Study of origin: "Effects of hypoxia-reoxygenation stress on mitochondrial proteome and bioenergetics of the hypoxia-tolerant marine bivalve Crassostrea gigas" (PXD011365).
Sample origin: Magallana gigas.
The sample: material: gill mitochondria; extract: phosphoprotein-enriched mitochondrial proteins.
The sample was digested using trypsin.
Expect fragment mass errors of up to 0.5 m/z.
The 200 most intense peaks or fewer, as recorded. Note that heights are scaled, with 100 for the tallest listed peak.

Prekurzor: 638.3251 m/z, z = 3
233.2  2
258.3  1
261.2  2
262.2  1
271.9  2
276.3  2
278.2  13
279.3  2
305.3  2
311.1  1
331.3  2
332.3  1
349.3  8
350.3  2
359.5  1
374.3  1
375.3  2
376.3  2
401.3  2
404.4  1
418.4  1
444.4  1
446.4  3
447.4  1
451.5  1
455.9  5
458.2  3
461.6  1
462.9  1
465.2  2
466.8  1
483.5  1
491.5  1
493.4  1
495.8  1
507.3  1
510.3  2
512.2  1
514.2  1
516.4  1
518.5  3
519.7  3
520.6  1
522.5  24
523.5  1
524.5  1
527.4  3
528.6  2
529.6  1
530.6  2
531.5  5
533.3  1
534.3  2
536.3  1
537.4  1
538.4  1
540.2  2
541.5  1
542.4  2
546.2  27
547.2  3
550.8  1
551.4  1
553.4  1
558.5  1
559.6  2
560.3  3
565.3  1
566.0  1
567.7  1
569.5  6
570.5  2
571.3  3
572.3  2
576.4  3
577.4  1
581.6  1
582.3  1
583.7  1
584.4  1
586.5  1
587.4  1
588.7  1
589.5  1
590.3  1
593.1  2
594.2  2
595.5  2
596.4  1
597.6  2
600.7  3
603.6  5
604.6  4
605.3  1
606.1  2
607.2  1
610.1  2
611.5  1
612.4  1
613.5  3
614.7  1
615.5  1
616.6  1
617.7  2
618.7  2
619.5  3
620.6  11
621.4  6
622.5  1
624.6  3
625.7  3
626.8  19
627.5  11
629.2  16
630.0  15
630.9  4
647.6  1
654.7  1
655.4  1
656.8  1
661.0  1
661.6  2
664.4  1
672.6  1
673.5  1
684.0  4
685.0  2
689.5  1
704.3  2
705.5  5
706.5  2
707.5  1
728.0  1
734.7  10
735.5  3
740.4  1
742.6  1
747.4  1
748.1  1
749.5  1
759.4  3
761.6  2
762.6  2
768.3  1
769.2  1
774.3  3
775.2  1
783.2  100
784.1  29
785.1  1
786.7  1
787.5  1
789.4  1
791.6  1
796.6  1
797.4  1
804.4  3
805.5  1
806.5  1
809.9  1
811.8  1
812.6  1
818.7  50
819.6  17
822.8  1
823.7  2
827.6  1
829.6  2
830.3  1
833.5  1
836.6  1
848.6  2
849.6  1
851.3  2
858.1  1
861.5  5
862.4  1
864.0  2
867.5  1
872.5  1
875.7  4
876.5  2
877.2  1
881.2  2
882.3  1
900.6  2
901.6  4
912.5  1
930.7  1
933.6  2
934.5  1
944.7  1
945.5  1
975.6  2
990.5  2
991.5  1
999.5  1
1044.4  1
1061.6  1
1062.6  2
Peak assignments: 542.4 = y4; 455.9 = y8++; 569.5 = y10++ +VQ; 684.0 = y12++ +TQ; 734.7 = y13++ +T; 783.2 = y14++ +P; 522.5 = y14+++; 818.7 = y15++ +A; 546.2 = y15+++; 278.2 = b2 +YN; 349.3 = b3 +A; 446.4 = b4 +P; 629.2 = b12++; 759.4 = b7-NH3; 350.3 = b3 isotope
Plausible peptides: {"YNAPTTQVQPVGDPNRR": "very strong"}
Formula: C81H129N27O27; Matched intensity: 41%; Bonds covered: 8 of 16; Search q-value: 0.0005; Observed mass: 1911.953 Da